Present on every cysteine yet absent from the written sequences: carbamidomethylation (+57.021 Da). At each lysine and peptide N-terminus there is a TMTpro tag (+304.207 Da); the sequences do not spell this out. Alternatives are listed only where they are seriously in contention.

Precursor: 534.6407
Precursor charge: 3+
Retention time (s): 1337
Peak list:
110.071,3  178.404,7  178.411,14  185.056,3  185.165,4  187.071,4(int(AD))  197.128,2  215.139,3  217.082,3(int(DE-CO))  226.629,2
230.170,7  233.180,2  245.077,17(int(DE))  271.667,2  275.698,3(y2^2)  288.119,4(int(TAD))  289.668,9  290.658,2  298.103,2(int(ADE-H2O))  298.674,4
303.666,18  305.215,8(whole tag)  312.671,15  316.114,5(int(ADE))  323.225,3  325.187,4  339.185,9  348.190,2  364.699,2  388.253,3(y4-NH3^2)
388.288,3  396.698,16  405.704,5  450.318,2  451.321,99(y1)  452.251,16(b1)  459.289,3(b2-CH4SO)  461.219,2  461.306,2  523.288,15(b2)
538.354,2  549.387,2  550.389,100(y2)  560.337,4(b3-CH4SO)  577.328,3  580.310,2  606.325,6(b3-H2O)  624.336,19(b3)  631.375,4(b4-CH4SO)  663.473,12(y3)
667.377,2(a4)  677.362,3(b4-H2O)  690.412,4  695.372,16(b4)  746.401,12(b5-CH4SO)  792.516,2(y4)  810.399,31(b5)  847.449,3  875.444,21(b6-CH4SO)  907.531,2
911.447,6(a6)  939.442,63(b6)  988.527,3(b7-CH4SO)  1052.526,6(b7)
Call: M[+15.9949]ATADEIVK - almost certain
Mods: oxidation on M1
Formula: C57[13C]14H122N12[15N]4O22S
Calculated mass: 1600.8991 Da
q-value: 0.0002

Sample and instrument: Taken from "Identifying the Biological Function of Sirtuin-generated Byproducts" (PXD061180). The sample analysed here came from Homo sapiens. Cleaved with trypsin. Precursors were fragmented using HCD; instrument: Orbitrap Fusion Lumos.